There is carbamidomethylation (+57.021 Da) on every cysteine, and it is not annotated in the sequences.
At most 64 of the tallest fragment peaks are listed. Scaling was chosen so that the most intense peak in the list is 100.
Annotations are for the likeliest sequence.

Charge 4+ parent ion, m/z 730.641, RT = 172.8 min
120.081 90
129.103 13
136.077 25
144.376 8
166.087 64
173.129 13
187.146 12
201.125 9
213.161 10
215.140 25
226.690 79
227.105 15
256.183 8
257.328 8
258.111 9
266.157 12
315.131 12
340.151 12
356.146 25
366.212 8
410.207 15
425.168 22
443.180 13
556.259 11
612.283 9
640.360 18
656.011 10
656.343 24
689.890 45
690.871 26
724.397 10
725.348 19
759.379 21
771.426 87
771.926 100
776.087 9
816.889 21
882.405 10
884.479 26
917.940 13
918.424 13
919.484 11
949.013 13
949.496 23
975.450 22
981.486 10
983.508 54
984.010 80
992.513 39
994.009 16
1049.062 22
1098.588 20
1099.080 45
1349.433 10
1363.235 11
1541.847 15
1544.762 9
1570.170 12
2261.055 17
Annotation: 166.087 -> y_1+ | 724.397 -> y_7+ | 266.157 -> b_2+ | 640.360 -> b_10++ | 689.890 -> b_11++ | 1541.847 -> b_12+ | 771.426 -> b_12++ | 884.479 -> b_14++ | 992.513 -> b_16++ | 1049.062 -> b_17++ | 1098.588 -> b_18++ | 983.508 -> b_16-H2O++ | 984.010 -> b_16-NH3++ | 173.129 -> internal-SL-CO | 187.146 -> internal-TL-CO | 201.125 -> internal-SL | 213.161 -> internal-LV | 215.140 -> internal-TL | 227.105 -> internal-PE | 356.146 -> internal-PEE | 410.207 -> internal-FVY | 443.180 -> internal-PEES | 120.081 -> Imm-F | 136.077 -> Imm-Y | 771.926 -> b_12++ 13C
Peptide call: KHHYLRPSLFVYPEESLVIGSSTLF - 0.90
Modifications: none; Bond coverage: 9 of 24; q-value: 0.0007; Neutral mass: 2918.535 Da; Stretches of unproven order: K1-H2, H3-F10, P13-E14, E15-S16, I19-L24

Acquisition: Sample organism: Homo sapiens. Recorded for this sample: strain: HEK293T; material: nuclear extract; extract: pull-down with biotinylated G4-containing core promoter DNA; treatment: vehicle (DMSO). Peptides were produced with trypsin as the protease. The fragmentation method was HCD, and the measurements were made on Orbitrap Exploris 480.